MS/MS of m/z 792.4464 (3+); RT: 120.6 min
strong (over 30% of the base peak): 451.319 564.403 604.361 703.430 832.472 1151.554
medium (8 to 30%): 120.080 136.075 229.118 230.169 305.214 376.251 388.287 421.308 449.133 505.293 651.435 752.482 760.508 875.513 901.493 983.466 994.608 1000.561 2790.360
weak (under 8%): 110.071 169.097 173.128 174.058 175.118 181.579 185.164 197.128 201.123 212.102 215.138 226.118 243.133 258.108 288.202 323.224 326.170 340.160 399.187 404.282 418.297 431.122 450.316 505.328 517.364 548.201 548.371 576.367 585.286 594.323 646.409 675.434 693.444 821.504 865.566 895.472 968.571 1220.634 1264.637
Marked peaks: y1 = 451.32; b3 = 604.36; b4 = 703.43; b5 = 832.47; y2 = 564.40; b8-H2O = 1151.55; b2 = 505.29; y4 = 752.48; y3 = 651.44; intact tag = 305.21; b1 = 376.25; b6 = 983.47; internal-EV = 229.12; y6 = 994.61; internal-SL = 201.12; internal-LT = 215.14; y5 = 865.57; internal-LT-H2O = 197.13; a3 = 576.37; b9-H2O = 1264.64; a4 = 675.43; internal-SL-CO = 173.13; internal-EL = 243.13
Peptide: [+304.2071]-AEVVEC[+47.9847]VSLVELTSLK[+304.2071] [highly likely]
Elemental formula: C91[13C]14H181N19[15N]4O35S
Error: +0.5 ppm
Share of listed intensity explained: 60%
Bond coverage: 12 of 15
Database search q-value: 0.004
From protein: Adenine phosphoribosyltransferase (Aprt, P08030)
Taxon: Mus musculus
Observed mass: 2374.317 Da

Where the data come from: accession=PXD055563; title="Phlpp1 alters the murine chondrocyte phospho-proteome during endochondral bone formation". The material is from Mus musculus. Experimental condition: material: chondrocytes; extract: total protein (unenriched); fraction: 01. Protein digestion was performed with trypsin. The data come from Orbitrap Fusion Lumos.